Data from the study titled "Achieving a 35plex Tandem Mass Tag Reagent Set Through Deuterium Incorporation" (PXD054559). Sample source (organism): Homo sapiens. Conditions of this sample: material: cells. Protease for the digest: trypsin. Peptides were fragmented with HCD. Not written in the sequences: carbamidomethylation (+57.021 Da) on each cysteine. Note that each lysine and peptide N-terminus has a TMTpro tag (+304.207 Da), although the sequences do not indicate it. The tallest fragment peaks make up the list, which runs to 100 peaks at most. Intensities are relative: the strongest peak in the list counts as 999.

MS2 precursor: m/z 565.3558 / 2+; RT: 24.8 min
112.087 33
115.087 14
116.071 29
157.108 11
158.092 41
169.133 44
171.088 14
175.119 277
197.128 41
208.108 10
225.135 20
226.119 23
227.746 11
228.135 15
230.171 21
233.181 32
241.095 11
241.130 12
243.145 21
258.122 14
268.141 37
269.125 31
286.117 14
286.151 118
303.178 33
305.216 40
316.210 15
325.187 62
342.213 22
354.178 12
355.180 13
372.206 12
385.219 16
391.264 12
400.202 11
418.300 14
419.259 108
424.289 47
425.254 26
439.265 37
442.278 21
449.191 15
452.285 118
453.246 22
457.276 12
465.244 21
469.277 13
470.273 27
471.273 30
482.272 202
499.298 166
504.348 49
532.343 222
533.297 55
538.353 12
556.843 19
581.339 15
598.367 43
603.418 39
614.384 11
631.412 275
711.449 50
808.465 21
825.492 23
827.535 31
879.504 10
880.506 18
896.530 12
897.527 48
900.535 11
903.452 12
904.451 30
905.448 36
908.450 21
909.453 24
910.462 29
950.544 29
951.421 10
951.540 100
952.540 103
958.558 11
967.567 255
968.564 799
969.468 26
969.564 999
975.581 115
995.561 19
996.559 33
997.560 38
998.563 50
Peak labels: 175.119 is y1; 631.412 is b3; 532.343 is b2; 482.272 is y4-NH3; 499.298 is y4; 286.151 is y2-NH3; 419.259 is b1; 325.187 is int(PVQ); 711.449 is y6; 504.348 is a2; 598.367 is y5; 158.092 is y1-NH3; 305.216 is cleaved tag; 603.418 is a3; 112.087 is imm R-NH3; 303.178 is y2; 827.535 is b5; 556.843 is parent-NH3++; 385.219 is y3-NH3; 581.339 is y5-NH3; 391.264 is a1; 614.384 is b3-NH3; 157.108 is y1-H2O
Peptide: NLVPVQR, 98%
Mods: only the fixed ones | Formula: C44[13C]7H89N13[15N]2O13 | Monoisotopic mass: 1128.6940 Da | Backbone bonds with an ion: 5 of 6 | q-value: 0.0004 | Neutral mass: 1128.697 Da | Residues whose order the peaks leave open: P4-V5